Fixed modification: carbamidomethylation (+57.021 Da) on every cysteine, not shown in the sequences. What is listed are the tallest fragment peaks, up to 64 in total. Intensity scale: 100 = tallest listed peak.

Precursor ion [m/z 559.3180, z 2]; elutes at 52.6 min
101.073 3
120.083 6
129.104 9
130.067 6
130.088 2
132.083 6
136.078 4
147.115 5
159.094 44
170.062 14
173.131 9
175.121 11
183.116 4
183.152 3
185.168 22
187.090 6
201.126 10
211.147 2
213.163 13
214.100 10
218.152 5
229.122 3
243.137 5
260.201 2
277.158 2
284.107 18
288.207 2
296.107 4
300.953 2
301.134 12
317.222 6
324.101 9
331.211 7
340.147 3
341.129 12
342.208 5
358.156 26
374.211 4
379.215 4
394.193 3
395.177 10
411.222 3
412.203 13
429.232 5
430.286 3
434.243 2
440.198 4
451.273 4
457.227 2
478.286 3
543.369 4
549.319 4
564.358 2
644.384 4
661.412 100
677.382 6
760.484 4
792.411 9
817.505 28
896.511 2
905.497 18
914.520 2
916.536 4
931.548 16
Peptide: WNGVPIYIR, near certain, 99%
Modified residues: none
Calculated monoisotopic mass: 1116.6080 Da
Mass error: +12.0 ppm
Bond coverage: 8 of 8
Measured neutral mass: 1116.621 Da
Peak identities: 136.078 imm. Y, 159.094 imm. W, 175.121 y1, 183.152 internal PI-CO, 211.147 internal PI, 277.158 internal IY, 284.107 b2-NH3, 288.207 y2, 301.134 b2, 331.211 y5++, 340.147 b3-H2O, 341.129 b3-NH3, 358.156 b3, 374.211 internal PIY, 429.232 a4, 434.243 y3-NH3, 440.198 b4-NH3, 451.273 y3, 457.227 b4, 564.358 y4, 644.384 y5-NH3, 661.412 y5, 760.484 y6, 817.505 y7, 914.520 y8-NH3, 931.548 y8

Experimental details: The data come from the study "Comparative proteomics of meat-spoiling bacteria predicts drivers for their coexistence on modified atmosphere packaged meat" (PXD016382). The protease here was trypsin. For these measurements the instrument was Q Exactive HF-X and fragmentation was done by HCD.